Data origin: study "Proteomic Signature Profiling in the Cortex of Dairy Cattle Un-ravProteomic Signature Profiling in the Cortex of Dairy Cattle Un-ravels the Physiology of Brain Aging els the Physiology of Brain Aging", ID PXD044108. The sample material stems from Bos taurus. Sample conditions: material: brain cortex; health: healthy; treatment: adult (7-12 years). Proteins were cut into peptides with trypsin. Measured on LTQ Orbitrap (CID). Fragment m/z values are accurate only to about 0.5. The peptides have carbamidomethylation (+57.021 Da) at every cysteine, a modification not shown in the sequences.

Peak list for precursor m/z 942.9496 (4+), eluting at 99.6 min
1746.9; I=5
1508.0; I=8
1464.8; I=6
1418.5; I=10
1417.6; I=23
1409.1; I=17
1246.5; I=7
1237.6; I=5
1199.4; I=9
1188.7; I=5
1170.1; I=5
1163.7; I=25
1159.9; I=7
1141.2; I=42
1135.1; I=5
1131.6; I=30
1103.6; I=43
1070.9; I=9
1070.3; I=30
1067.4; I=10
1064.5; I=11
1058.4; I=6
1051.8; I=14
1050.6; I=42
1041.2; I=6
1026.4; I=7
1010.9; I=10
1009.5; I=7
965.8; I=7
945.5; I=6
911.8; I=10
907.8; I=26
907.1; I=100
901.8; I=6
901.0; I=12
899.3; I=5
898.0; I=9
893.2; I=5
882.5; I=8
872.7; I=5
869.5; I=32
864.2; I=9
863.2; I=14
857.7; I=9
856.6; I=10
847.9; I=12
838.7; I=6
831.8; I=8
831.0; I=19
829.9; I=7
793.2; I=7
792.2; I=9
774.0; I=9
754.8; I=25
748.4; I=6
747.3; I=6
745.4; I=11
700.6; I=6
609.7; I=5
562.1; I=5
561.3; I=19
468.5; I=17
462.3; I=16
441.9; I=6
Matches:
* HGGYKPTDEHKTDLN(deam)PDNLQGGDDLDPNYVLSSR - 0.65
* HGGYKPTDEHKTDLNPDN(deam)LQGGDDLDPNYVLSSR - 0.05
The fragments leave the site open.
Peaks accounted for, assuming the first: 462.3 (y4), 561.3 (y5 +V), 468.5 (y8²⁺ +PNY), 1050.6 (y9 +D), 1163.7 (y10 +L), 1508.0 (y14), 856.6 (b8), 847.9 (b15²⁺), 1010.9 (b18²⁺ +PDN), 1067.4 (b19²⁺ +L), 1131.6 (b20²⁺ +Q), 774.0 (b21³⁺ +G), 1188.7 (b22²⁺ +G), 869.5 (b24³⁺ +DD), 907.1 (b25³⁺ +L), 1417.6 (b26²⁺ +D), 1103.6 (b30³⁺), 1141.2 (b31³⁺ +L), 1170.1 (b32³⁺ +S), 754.8 (b20³⁺ or y14²⁺), 1070.3 (b29³⁺ or y29-H2O³⁺), 1409.1 (b26-H2O²⁺ or b26-NH3²⁺), 1051.8 (y9 iso1)